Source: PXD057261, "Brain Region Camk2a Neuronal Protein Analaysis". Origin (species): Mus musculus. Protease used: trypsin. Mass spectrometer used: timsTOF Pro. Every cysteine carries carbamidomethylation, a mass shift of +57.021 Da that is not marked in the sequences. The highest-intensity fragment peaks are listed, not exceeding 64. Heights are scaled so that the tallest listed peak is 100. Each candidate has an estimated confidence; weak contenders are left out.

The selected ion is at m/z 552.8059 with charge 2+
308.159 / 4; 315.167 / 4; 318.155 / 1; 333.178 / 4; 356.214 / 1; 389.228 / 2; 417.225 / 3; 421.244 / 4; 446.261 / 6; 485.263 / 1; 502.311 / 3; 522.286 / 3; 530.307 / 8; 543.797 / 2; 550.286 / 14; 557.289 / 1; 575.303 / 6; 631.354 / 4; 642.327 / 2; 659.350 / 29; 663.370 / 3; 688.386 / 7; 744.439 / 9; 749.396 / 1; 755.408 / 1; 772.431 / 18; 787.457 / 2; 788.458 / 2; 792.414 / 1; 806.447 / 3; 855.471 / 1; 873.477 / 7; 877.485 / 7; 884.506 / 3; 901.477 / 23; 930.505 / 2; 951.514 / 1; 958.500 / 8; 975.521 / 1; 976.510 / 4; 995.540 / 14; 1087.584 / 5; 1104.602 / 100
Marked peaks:
333.178 y3 +EGK
446.261 y4 +L
575.303 y5 +E
688.386 y6 +L
787.457 y7 +V
884.506 y8 +P
318.155 b3 +HT(-h2o)P
417.225 b4 +V
530.307 b5 +L
659.350 b6 +E
772.431 b7 +L
901.477 b8 +E
958.500 b9 +G
315.167 y3-H2O
557.289 y5-H2O
389.228 a4
502.311 a5
631.354 a6
744.439 a7
873.477 a8
930.505 a9
543.797 precursor-H2O++
1104.602 precursor
485.263 int. LELE
Potential peptides:
1. HT(-h2o)PVLELEGK | 90%
Elemental formula: C50H81N13O15 | Error: -0.2 ppm | Matched intensity: 77% | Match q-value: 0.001 | Species: Mus musculus | Measured neutral mass: 1103.597 Da